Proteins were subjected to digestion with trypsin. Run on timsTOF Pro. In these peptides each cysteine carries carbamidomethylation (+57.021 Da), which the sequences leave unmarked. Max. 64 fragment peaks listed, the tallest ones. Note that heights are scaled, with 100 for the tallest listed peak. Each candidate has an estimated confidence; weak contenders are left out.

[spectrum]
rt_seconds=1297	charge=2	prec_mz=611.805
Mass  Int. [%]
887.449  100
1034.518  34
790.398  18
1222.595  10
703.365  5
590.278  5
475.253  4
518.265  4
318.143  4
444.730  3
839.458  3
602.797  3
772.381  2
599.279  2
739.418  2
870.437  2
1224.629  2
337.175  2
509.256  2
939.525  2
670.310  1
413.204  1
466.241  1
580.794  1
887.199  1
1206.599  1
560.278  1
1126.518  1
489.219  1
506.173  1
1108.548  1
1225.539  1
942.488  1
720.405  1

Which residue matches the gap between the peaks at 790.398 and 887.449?
The peaks are 97.051 apart, matching proline (P) with residue mass 97.053.

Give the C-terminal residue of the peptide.
Lysine, symbol K.

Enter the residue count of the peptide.
Number of residues: 12.

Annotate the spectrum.
887.449 → y9
1034.518 → y10
790.398 → y8
1222.595 → p
703.365 → y7
590.278 → y6
475.253 → y5
318.143 → b3-H2O
602.797 → p-H2O++
772.381 → y8-H2O
413.204 → PSLD internal

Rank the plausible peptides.
STFPSLDGEAAK
Estimated probability: 99%

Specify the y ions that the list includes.
y5, y6, y7, y8, y9 and y10.

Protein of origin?
NAD-dependent epimerase/dehydratase domain-containing protein (L917_12224, W2KVY1), residues 47 to 58 (shared; other genes: 1).